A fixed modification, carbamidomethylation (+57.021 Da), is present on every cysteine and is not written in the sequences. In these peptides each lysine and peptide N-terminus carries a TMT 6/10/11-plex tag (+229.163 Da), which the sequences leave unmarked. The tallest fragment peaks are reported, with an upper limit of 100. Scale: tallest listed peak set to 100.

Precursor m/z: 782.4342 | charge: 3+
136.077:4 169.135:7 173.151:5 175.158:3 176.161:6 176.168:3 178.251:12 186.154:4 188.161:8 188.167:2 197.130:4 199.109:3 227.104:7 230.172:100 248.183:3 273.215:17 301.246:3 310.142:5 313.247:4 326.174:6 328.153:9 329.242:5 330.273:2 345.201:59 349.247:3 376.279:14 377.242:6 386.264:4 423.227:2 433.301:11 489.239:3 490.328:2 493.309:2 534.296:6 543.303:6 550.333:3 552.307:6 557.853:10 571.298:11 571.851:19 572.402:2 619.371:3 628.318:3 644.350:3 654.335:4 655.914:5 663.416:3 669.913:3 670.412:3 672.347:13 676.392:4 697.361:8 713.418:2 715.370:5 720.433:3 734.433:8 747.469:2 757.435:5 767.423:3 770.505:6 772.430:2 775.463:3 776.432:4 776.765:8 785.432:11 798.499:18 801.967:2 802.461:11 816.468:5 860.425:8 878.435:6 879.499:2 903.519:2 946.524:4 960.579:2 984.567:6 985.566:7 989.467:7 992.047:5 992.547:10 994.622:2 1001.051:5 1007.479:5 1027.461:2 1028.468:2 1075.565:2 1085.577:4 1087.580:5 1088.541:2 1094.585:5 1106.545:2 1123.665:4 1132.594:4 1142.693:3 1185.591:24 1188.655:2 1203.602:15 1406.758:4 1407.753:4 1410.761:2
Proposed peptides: no peptide assigned
Measured neutral mass: 2344.281 Da

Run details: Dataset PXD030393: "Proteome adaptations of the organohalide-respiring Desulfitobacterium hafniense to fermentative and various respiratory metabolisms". Organism: Desulfitobacterium hafniense DCB-2. Sample conditions: strain: DCB-2; material: cells; extract: OFF-Gel peptide fraction; fraction: 02. Digestion of the proteins employed trypsin. These are HCD spectra acquired on Orbitrap Fusion Lumos.